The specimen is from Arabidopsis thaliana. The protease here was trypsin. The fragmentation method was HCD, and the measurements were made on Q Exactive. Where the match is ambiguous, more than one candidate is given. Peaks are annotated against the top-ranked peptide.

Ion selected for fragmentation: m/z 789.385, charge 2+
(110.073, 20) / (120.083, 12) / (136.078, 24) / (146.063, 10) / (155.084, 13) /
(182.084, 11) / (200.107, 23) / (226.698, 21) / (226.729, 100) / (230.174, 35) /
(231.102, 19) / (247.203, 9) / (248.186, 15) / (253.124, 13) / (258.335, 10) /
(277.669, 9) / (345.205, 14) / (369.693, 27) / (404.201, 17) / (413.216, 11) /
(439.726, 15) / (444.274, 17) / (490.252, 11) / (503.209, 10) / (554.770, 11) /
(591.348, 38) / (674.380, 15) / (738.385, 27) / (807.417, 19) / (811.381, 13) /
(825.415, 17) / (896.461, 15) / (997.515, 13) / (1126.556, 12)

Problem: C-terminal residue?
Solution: Y, that is, tyrosine.

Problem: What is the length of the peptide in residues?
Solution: Peptide length = 12 residues.

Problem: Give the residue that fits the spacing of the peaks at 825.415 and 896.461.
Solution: The residue matching the gap of 71.046 is alanine (A), residue mass 71.037.

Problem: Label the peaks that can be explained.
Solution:
m/z 182.084: y1
m/z 253.124: y2
m/z 345.205: b1
m/z 444.274: b2
m/z 591.348: b3
m/z 738.385: b4
m/z 825.415: b5
m/z 896.461: b6
m/z 997.515: b7
m/z 1126.556: b8
m/z 674.380: b4-CH4SO
m/z 807.417: b5-H2O
m/z 120.083: F immonium
m/z 136.078: Y immonium
m/z 230.174: intact tag

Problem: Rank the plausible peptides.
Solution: [TMT6plex]-DVFM[Oxidation]SATEAQAY 0.99